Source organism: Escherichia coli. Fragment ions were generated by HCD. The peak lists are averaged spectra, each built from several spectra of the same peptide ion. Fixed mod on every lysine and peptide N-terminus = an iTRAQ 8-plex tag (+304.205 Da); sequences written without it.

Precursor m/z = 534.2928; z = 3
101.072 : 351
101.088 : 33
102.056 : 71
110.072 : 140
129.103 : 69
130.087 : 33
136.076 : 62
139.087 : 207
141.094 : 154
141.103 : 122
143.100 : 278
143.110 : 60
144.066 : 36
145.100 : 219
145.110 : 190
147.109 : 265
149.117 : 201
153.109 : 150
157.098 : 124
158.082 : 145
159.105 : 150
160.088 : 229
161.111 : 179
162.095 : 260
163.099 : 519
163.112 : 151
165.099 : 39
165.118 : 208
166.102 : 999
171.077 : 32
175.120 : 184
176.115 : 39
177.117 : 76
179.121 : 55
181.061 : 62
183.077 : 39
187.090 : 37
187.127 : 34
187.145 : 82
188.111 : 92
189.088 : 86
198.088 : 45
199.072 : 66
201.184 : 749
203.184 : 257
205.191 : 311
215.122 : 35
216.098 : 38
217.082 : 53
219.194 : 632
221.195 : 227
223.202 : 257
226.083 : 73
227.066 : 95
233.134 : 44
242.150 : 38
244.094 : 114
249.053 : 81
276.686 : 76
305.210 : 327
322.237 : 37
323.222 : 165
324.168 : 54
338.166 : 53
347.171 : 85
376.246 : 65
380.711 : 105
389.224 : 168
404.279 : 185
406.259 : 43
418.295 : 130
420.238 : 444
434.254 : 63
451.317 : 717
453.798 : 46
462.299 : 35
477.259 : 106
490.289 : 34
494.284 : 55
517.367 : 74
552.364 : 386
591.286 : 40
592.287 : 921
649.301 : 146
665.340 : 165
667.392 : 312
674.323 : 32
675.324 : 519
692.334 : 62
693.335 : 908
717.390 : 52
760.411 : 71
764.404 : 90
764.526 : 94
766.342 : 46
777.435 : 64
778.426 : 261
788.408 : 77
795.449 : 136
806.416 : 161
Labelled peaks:
y1 +K 451.317
y2 +T 552.364
y2²⁺ 276.686
y3 +D 667.392
y4 +Q 795.449
b1 +D 420.238
b2 +G 477.259
b3 +D 592.287
b4 +T 693.335
b5 +I 806.416
y4-H2O 777.435
y4-NH3 778.426
y4-H2O²⁺ 389.224
b4-H2O 675.324
b5-H2O 788.408
a4 665.340
Q immonium 101.072
intact tag 305.210
Peptide: DGDTIQDTK
Posterior probability: 99%
Monoisotopic mass: 1599.8565 Da
Bond coverage: 8 of 8
Protein match: Intermembrane phospholipid transport system binding protein MlaD (mlaD, P64604)
Residues: 130-138
Taxon: Escherichia coli
Order not shown by the fragments: none